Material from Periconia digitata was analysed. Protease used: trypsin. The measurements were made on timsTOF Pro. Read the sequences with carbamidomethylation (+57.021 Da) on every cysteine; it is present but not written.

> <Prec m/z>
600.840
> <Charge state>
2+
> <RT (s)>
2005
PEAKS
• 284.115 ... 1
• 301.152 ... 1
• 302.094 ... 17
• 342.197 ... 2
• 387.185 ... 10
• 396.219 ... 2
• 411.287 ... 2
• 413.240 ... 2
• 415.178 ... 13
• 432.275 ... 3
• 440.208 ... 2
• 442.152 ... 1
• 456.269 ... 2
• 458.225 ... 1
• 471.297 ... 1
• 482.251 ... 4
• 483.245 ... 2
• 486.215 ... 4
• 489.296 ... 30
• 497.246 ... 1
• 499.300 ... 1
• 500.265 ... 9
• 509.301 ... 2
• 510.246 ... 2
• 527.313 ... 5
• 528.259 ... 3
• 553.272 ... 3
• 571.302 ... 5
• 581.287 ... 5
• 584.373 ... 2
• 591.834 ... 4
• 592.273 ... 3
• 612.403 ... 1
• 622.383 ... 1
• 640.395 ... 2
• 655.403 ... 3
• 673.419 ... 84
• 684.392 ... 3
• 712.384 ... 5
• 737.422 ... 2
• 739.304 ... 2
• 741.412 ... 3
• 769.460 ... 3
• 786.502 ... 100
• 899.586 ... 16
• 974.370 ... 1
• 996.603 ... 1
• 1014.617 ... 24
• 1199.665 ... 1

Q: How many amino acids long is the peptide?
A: Peptide length = 12 residues.

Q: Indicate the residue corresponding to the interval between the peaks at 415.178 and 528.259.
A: Gap 113.081: leucine or isoleucine (L/I), residue mass 113.084.

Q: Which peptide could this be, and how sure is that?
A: GEDILAIGTALK
P(correct): 99%
Other contenders: nothing close

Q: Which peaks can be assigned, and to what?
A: 786.502 [y8]; 673.419 [y7]; 489.296 [y5]; 1014.617 [y10]; 302.094 [b3]; 899.586 [y9]; 415.178 [b4]; 387.185 [a4]; 500.265 [a5]; 712.384 [b7]; 581.287 [b6-H2O]; 591.834 [precursor-H2O(2+)]; 528.259 [b5]; 655.403 [y7-H2O]; 769.460 [y8-NH3]; 432.275 [y4]; 584.373 [y6-H2O]; 342.197 [int(DIL)]; 510.246 [b5-H2O]; 996.603 [y10-H2O]; 471.297 [y5-H2O]; 499.300 [y10-NH3(2+)]

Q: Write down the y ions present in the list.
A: y4, y5, y7, y8, y9 and y10.

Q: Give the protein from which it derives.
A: peptidylprolyl isomerase (PDIGIT_LOCUS15619, A0A9W4XZF4), residues 236 to 247.